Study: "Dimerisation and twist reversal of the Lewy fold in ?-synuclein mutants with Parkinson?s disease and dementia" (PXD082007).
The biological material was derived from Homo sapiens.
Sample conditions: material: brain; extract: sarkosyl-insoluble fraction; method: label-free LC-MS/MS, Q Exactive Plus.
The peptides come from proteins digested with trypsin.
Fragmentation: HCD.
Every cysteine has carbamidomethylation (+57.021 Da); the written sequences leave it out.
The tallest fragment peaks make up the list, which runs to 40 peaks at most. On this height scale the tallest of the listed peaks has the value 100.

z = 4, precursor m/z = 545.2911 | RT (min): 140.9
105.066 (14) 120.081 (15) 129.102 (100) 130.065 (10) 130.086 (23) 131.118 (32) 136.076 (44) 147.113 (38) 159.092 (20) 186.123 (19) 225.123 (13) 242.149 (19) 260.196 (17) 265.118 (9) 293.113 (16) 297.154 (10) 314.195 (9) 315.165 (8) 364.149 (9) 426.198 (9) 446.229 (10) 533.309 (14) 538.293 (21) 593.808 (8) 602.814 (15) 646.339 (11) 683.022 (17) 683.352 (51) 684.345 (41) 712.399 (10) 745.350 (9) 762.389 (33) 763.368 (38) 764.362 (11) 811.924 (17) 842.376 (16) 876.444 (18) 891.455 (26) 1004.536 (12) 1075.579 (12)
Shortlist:
1. LQGKEVGVYEALKDDSWLK [confident]
Molecular formula: C99H156N24O31
Precursor error: -0.7 ppm
Bonds covered: 14 of 18
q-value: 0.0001
Stretches of unproven order: L1-Q2, G3-K4, S16-W17
Fragment matches: 129.10 = y1-H2O; 136.08 = imm. Y; 684.35 = y11 2+; 763.37 = y6; 147.11 = y1; 762.39 = y13 2+; 891.46 = y7; 130.09 = y1-NH3; 538.29 = y9 2+; 159.09 = imm. W; 242.15 = b2; 186.12 = int. GK; 876.44 = y15 2+; 260.20 = y2; 811.92 = y14 2+; 293.11 = int. YE; 602.81 = y10 2+; 533.31 = y4; 225.12 = b2-NH3; 1075.58 = y9; 1004.54 = y8; 646.34 = y17 3+; 712.40 = b7; 297.15 = int. GKE-H2O; 446.23 = y7 2+; 745.35 = y6-H2O; 265.12 = int. YE-CO; 364.15 = int. YEA; 315.17 = int. GKE; 593.81 = y10-H2O 2+